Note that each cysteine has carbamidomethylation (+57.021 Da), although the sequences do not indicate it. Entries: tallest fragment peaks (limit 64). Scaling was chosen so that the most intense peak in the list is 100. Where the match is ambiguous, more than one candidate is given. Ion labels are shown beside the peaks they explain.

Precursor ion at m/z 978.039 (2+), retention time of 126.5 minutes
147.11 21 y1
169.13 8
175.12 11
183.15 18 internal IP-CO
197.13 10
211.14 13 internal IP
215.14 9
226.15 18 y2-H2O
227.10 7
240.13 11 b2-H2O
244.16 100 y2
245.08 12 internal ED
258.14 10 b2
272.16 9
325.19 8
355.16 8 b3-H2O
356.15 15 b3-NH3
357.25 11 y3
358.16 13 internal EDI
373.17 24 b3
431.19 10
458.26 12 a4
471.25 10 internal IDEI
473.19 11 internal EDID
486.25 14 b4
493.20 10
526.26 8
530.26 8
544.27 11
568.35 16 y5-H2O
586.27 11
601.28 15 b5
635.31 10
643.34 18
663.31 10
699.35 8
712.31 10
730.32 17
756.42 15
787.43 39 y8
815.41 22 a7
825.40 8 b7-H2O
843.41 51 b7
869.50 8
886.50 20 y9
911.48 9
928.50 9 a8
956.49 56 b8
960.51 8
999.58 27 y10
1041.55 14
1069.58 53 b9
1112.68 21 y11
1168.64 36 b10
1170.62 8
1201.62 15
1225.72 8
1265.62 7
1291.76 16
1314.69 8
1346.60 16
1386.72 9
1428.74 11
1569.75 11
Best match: KEDIDEIILVGGSTQIPK
ID confidence: very high, 99%
Could also be: none close
Formula: C86H147N21O30
Matched intensity: 66%
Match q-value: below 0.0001
Protein's organism: Schistosoma mansoni

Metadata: The sample was obtained from Schistosoma mansoni. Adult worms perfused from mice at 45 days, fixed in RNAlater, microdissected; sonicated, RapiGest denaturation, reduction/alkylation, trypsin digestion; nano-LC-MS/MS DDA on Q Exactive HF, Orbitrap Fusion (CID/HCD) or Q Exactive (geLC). The sample: material: male head; time: adult, 45 days after mouse infection; sex: male. Digested with trypsin.